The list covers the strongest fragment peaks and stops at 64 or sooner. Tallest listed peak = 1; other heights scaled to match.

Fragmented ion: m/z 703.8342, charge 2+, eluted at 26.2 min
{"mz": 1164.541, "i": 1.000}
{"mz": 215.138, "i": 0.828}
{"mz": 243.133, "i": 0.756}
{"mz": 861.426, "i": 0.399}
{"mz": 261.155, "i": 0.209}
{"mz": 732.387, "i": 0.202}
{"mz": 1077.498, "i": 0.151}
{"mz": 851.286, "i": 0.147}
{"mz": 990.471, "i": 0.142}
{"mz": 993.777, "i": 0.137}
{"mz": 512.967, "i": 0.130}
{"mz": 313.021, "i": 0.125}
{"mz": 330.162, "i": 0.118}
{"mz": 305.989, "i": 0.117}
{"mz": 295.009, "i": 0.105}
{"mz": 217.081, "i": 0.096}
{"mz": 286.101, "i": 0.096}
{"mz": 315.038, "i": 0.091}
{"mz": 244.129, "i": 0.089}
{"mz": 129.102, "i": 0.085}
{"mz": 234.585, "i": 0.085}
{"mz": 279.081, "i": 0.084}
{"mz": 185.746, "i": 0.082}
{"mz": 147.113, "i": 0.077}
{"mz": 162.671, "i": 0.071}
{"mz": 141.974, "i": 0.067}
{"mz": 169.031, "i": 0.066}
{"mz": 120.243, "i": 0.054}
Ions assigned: 147.11 [y1], 261.16 [y2], 732.39 [y6], 861.43 [y7], 990.47 [y8], 1077.50 [y9], 1164.54 [y10], 243.13 [b2], 330.16 [b3], 129.10 [y1-H2O], 244.13 [y2-NH3], 215.14 [a2], 217.08 [internal ES]
Call: LESSEETEQINK, probability 99%
PTMs: none
Formula: C57H95N15O26
Error: -2.4 ppm
Matched intensity: 74%
Cleavages seen: 7 of 11
Observed mass: 1405.654 Da
Stretches of unproven order: L1-E2, T7-I10

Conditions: This sample is of Homo sapiens origin. Fragmentation = HCD.